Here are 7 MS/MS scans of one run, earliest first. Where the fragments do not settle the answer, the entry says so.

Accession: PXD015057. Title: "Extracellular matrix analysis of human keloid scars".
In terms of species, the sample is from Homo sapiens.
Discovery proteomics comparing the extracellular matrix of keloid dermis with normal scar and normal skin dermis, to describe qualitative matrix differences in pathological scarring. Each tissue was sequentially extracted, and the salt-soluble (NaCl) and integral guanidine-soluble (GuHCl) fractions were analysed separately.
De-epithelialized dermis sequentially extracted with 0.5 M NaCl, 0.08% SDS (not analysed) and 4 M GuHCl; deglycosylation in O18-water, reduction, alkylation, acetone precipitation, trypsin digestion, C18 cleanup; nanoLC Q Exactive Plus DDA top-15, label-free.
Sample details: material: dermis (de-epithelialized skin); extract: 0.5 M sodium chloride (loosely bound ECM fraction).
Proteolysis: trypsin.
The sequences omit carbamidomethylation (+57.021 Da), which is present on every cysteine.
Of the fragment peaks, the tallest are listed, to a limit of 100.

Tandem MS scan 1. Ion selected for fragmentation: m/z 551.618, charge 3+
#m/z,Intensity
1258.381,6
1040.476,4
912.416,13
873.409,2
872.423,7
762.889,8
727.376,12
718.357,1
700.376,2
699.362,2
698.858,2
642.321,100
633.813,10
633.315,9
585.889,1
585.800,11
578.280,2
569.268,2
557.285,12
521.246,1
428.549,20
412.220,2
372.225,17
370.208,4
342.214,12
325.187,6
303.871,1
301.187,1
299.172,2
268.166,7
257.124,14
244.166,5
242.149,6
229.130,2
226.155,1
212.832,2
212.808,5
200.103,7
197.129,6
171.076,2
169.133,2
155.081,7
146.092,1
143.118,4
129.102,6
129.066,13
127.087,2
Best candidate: QQLQM(ox)EVKMLSSSK
Estimated confidence: 75%
Other possibilities: QQLQMEVKM(ox)LSSSK [15%]
Localization is not certain.
Peaks accounted for under the best match:
y10++: 578.280
y11++ +Q: 642.321
y11+++: 428.549
y12++ +L: 698.858
y13++ +Q: 762.889
b2 +QQ: 257.124
b3 +L: 370.208
b7: 873.409
y1-H2O: 129.102
y11-H2O++: 633.315
y11-NH3++: 633.813
a2: 229.130
a3: 342.214
internal-QL: 242.149
y12++ 13C: 699.362

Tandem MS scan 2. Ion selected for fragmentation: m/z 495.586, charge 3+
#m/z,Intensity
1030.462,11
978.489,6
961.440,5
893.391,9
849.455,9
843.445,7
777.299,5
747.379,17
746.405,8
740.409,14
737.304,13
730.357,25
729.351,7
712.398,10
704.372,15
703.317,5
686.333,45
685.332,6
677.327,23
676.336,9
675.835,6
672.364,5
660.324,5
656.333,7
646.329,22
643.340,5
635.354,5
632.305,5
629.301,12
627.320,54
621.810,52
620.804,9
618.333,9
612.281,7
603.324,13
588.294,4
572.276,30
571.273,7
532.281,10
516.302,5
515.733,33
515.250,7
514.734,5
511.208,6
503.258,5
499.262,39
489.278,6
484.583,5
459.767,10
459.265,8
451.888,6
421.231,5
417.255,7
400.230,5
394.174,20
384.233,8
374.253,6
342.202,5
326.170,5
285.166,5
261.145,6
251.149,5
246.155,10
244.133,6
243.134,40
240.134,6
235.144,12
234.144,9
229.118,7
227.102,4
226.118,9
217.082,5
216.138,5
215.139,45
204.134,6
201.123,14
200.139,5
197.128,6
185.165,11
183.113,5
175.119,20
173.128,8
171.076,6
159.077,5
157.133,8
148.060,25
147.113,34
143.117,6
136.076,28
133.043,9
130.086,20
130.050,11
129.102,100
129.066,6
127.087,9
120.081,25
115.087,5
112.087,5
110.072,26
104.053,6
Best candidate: LEVIIEESYDFK
Estimated confidence: 85%
PTMs: none | Share of listed intensity explained: 38% | Bonds covered: 6 of 11
Peaks accounted for:
y1 +K: 147.113
y4 +YDF: 572.276
y8: 1030.462
y8++: 515.733
y10++ +VI: 621.810
y11++ +E: 686.333
b2 +LE: 243.134
b3 +V: 342.202
y1-H2O: 129.102
y1-NH3: 130.086
y11-H2O++: 677.327
a2: 215.139
imm F: 120.081
imm Y: 136.076

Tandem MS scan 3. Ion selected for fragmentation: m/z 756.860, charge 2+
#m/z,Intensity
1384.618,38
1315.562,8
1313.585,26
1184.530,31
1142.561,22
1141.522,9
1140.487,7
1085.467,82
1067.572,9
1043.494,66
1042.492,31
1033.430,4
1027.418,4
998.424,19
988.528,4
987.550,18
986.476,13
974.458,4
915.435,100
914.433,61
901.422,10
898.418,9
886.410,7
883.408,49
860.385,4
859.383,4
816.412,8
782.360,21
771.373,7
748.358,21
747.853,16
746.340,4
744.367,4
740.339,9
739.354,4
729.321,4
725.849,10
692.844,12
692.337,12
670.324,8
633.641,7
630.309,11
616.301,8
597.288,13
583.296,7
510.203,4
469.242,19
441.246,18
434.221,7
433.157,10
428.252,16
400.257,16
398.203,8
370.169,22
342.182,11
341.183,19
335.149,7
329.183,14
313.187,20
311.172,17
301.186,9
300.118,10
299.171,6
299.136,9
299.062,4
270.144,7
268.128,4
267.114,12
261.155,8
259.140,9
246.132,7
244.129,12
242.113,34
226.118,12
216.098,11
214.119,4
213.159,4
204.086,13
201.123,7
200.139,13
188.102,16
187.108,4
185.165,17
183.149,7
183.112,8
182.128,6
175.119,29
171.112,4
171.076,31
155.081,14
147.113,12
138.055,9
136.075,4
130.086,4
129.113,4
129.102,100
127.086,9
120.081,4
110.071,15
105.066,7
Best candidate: KAEVSDTGQYVCR
Estimated confidence: 99%
PTMs: only the fixed ones | Share of listed intensity explained: 32% | Bonds covered: 11 of 12
Peaks accounted for:
y1 +R: 175.119
y2 +C: 335.149
y3 +V: 434.221
y4 +Y: 597.288
y6 +GQ: 782.360
y7 +T: 883.408
y8 +D: 998.424
y9 +S: 1085.467
y10 +V: 1184.530
y11 +E: 1313.585
y12 +A: 1384.618
b2 +KA: 200.139
b3 +E: 329.183
b4 +V: 428.252
b6 +SD: 630.309
b2-H2O: 182.128
b2-NH3: 183.112
b3-H2O: 311.172
b9-H2O: 898.418
a3: 301.186
a4: 400.257
parent-H2O++: 747.853
parent-NH3++: 748.358
imm R: 129.113
imm Y: 136.075

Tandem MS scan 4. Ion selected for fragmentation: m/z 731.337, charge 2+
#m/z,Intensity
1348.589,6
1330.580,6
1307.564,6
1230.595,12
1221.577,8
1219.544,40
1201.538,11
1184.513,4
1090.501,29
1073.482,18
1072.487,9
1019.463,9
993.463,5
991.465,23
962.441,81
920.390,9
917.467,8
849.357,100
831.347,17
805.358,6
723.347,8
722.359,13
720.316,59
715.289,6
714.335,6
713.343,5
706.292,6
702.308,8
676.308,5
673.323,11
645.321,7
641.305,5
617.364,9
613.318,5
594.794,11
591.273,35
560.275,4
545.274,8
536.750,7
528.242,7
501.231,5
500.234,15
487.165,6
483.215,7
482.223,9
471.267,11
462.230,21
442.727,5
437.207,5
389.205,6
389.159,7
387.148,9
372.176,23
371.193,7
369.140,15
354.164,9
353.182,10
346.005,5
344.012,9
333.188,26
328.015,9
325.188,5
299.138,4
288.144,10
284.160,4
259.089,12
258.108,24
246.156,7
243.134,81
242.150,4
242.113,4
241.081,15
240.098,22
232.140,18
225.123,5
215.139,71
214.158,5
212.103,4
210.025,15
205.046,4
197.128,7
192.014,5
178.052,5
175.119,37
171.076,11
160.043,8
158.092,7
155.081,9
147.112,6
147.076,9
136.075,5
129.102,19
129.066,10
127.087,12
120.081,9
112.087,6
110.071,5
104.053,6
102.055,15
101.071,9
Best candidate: LEEQLGRMENGDA
Estimated confidence: 90%
PTMs: none | Share of listed intensity explained: 48% | Bonds covered: 5 of 12
Peaks accounted for:
y8: 849.357
y9 +L: 962.441
y10 +Q: 1090.501
y11 +E: 1219.544
y12 +E: 1348.589
b2 +LE: 243.134
b3 +E: 372.176
b4 +Q: 500.234
b5 +L: 613.318
y8-H2O: 831.347
y10-H2O: 1072.487
y10-NH3: 1073.482
y10-H2O++: 536.750
y11-H2O: 1201.538
y12-H2O: 1330.580
b2-H2O: 225.123
b3-H2O: 354.164
b4-H2O: 482.223
b4-NH3: 483.215
a2: 215.139
internal-QL-CO: 214.158
internal-EQ-H2O: 240.098
internal-QL: 242.150
internal-EQ: 258.108
internal-EQL-H2O: 353.182
internal-EQL: 371.193
imm Q: 101.071
imm E: 102.055
imm M: 104.053
imm R-NH3: 112.087

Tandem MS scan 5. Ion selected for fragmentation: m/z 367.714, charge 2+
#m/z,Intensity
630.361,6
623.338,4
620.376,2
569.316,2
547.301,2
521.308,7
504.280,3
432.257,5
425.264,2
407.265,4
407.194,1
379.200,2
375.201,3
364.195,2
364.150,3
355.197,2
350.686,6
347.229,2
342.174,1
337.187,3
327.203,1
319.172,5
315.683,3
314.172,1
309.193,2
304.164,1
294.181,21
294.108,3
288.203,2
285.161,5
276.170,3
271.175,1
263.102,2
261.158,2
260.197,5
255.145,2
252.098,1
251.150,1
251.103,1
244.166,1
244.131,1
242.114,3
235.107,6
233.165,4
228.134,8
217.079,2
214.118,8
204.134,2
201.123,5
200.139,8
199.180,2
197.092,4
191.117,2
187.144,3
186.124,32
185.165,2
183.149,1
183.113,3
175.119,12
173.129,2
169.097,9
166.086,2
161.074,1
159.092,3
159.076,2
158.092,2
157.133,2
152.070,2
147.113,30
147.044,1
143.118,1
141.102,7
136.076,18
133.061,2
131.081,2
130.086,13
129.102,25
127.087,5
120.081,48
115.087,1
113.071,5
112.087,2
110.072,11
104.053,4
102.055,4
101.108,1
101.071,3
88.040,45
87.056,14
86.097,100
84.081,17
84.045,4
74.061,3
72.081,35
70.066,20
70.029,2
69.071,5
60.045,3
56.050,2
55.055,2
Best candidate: unidentified

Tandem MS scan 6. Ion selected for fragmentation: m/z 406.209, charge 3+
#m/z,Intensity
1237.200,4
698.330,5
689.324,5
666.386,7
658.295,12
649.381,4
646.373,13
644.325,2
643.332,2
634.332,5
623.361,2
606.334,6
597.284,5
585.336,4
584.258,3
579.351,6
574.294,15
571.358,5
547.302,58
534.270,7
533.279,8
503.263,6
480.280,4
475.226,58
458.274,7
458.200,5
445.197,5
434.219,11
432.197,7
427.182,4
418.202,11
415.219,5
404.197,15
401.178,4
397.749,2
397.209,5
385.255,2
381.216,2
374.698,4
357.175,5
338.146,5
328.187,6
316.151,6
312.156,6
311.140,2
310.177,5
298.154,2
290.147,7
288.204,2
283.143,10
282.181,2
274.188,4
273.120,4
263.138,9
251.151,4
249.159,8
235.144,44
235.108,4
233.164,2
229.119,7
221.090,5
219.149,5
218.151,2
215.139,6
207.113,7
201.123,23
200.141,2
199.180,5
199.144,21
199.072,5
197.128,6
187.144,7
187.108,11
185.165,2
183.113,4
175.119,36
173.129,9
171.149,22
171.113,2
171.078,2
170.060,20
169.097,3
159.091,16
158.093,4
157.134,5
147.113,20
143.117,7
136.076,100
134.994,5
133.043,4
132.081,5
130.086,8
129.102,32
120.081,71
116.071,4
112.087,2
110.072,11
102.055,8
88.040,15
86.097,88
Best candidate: VVESLDVGQDR
Estimated confidence: 99%
PTMs: none | Share of listed intensity explained: 31% | Bonds covered: 9 of 10
Peaks accounted for:
y1 +R: 175.119
y2 +D: 290.147
y3 +Q: 418.202
y4 +G: 475.226
y5 +V: 574.294
y6 +D: 689.324
b2 +VV: 199.144
b3 +E: 328.187
b4 +S: 415.219
b6 +LD: 643.332
y1-NH3: 158.093
y2-NH3: 273.120
y3-NH3: 401.178
y4-NH3: 458.200
b3-H2O: 310.177
b4-H2O: 397.209
a2: 171.149
internal-VES: 316.151
imm L/I: 86.097
imm D: 88.040
imm E: 102.055
imm R-NH3: 112.087

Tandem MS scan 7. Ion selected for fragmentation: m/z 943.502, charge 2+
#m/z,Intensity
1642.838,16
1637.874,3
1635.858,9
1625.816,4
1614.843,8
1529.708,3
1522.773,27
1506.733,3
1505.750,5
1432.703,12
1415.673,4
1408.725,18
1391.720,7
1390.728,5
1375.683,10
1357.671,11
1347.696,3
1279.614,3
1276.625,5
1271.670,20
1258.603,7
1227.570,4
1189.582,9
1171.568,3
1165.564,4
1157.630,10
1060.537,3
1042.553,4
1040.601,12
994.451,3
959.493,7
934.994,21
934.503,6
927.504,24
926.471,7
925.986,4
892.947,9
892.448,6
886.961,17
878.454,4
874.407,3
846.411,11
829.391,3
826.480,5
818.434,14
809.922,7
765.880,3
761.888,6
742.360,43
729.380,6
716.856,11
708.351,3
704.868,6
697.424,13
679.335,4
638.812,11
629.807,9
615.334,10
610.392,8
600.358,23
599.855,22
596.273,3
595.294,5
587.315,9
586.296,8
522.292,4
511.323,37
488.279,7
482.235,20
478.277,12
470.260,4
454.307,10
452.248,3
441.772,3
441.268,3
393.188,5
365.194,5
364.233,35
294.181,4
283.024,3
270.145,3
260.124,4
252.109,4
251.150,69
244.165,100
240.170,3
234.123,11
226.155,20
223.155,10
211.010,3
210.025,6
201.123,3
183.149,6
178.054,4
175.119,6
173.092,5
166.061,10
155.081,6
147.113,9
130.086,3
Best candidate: RCRLTPLPHEDGPLPK
Estimated confidence: 90%
PTMs: only the fixed ones | Share of listed intensity explained: 28% | Bonds covered: 5 of 15
Peaks accounted for:
y1 +K: 147.113
y2 +P: 244.165
y5 +GPL: 511.323
y8 +HED: 892.448
b11: 1375.683
b12 +G: 1432.703
b12++: 716.856
b14 +PL: 1642.838
y1-NH3: 130.086
y2-H2O: 226.155
b11-H2O: 1357.671
b11-H2O++: 679.335
b12-NH3: 1415.673
b12-NH3++: 708.351
b14-NH3: 1625.816
a11: 1347.696
a14: 1614.843
parent-H2O++: 934.503
parent-NH3++: 934.994